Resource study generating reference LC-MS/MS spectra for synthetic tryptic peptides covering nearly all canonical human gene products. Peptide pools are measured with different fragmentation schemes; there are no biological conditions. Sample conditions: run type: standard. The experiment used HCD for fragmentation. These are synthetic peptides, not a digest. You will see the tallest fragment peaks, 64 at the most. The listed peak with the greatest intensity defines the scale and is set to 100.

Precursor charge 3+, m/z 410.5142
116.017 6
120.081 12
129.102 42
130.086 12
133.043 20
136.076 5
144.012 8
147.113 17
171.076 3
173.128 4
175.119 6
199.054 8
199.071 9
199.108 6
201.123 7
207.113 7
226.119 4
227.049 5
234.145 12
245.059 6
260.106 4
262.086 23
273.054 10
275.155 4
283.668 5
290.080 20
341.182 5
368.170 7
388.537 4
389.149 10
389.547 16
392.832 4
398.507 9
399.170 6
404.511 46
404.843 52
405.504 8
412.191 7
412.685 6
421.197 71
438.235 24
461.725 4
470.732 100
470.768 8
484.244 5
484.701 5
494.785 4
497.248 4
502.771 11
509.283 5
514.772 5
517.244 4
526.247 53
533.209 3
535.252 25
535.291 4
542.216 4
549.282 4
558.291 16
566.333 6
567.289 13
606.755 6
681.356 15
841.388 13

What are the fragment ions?
147.113 y1; 234.145 y2; 438.235 y4; 566.333 y5; 283.668 y5++; 681.356 y6; 341.182 y6++; 841.388 y7; 421.197 y7++; 470.732 y8++; 535.252 y9++; 290.080 b2; 389.149 b3; 542.216 b9++; 129.102 y1-H2O; 130.086 y1-NH3; 275.155 y5-NH3++; 412.191 y7-H2O++; 412.685 y7-NH3++; 461.725 y8-H2O++; 526.247 y9-H2O++; 533.209 b9-H2O++; 133.043 a1; 262.086 a2; 404.511 precursor-H2O+++; 404.843 precursor-NH3+++; 260.106 internal-VC[Carbamidomethyl]; 120.081 immonium F

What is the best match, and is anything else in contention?
C[Carbamidomethyl]EVC[Carbamidomethyl]DKGFSK
Confidence in the match: 0.99